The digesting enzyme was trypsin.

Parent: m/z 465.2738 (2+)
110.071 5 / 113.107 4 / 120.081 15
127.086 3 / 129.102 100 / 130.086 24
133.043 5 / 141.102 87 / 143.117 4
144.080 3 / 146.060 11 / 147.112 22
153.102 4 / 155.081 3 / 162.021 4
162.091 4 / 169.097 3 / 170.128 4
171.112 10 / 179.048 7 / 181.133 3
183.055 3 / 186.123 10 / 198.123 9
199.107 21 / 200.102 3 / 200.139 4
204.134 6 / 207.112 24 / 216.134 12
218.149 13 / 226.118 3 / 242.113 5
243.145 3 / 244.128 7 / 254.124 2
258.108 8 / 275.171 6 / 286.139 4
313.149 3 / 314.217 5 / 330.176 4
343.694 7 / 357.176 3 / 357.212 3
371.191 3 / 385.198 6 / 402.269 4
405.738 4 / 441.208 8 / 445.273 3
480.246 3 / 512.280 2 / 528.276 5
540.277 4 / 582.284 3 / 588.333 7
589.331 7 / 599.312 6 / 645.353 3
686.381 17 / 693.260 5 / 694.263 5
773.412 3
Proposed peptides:
1) KAAAE[Carbamidomethyl]ALAK | 20%
2) [Carbamidomethyl]-KAAAEALAK | 15%
3) K[Carbamidomethyl]AAAEALAK | 5%
Observed mass: 928.533 Da
Peak labels, taking the likeliest candidate:
110.071 5 none / 113.107 4 none / 120.081 15 none
127.086 3 none / 129.102 100 y1-H2O / 130.086 24 y1-NH3
133.043 5 none / 141.102 87 none / 143.117 4 none
144.080 3 none / 146.060 11 none / 147.112 22 y1
153.102 4 none / 155.081 3 none / 162.021 4 none
162.091 4 none / 169.097 3 none / 170.128 4 none
171.112 10 none / 179.048 7 none / 181.133 3 none
183.055 3 none / 186.123 10 none / 198.123 9 none
199.107 21 none / 200.102 3 none / 200.139 4 b2
204.134 6 none / 207.112 24 none / 216.134 12 none
218.149 13 y2 / 226.118 3 none / 242.113 5 none
243.145 3 none / 244.128 7 none / 254.124 2 none
258.108 8 none / 275.171 6 none / 286.139 4 none
313.149 3 none / 314.217 5 none / 330.176 4 none
343.694 7 none / 357.176 3 none / 357.212 3 none
371.191 3 none / 385.198 6 none / 402.269 4 y4
405.738 4 none / 441.208 8 none / 445.273 3 none
480.246 3 none / 512.280 2 none / 528.276 5 b5
540.277 4 none / 582.284 3 b6-NH3 / 588.333 7 y5
589.331 7 none / 599.312 6 b6 / 645.353 3 none
686.381 17 none / 693.260 5 none / 694.263 5 none
773.412 3 none